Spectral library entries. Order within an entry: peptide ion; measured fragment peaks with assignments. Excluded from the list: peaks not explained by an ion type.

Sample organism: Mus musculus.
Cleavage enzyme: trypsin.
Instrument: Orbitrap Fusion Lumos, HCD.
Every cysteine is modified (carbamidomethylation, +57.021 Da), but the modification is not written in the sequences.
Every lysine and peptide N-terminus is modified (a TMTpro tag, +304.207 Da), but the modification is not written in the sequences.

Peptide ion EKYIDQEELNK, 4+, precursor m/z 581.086
- m_z 101.071 ab 4 assignment immonium Q
- m_z 102.055 ab 20 assignment immonium E
- m_z 136.076 ab 10 assignment immonium Y
- m_z 229.119 ab 6 assignment ID internal
- m_z 241.082 ab 12 assignment EE-H2O internal
- m_z 244.093 ab 11 assignment DQ internal
- m_z 258.109 ab 6 assignment QE internal
- m_z 259.093 ab 6 assignment EE internal
- m_z 305.215 ab 22 assignment whole tag
- m_z 373.137 ab 4 assignment DQE internal
- m_z 433.784 ab 48 assignment b2^2+
- m_z 434.257 ab 7 assignment b1
- m_z 451.321 ab 59 assignment y1
- m_z 515.316 ab 100 assignment b3^2+
- m_z 548.337 ab 17 assignment y2-NH3
- m_z 565.364 ab 100 assignment y2
- m_z 571.858 ab 82 assignment b4^2+
- m_z 629.371 ab 98 assignment b5^2+
- m_z 661.419 ab 5 assignment y3-NH3
- m_z 678.448 ab 30 assignment y3
- m_z 693.401 ab 54 assignment b6^2+
- m_z 749.410 ab 4 assignment b7-NH3^2+
- m_z 757.923 ab 57 assignment b7^2+
- m_z 807.491 ab 8 assignment y4
- m_z 813.934 ab 5 assignment b8-NH3^2+
- m_z 822.444 ab 54 assignment b8^2+
Probability: 99%

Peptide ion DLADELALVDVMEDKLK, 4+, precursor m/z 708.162
- m_z 102.055 ab 12 assignment immonium E
- m_z 305.216 ab 21 assignment whole tag
- m_z 451.321 ab 41 assignment y1
- m_z 498.858 ab 17 assignment y3^2+
- m_z 533.325 ab 12 assignment b2
- m_z 556.370 ab 17 assignment y4^2+
- m_z 564.405 ab 23 assignment y2
- m_z 604.367 ab 16 assignment b3
- m_z 620.897 ab 17 assignment y5^2+
- m_z 686.414 ab 31 assignment y6^2+
- m_z 719.395 ab 19 assignment b4
- m_z 793.460 ab 34 assignment y8^2+
- m_z 842.996 ab 35 assignment y9^2+
- m_z 848.429 ab 100 assignment b5
- m_z 899.529 ab 22 assignment y10^2+
- m_z 1032.556 ab 42 assignment b7
Probability: 99%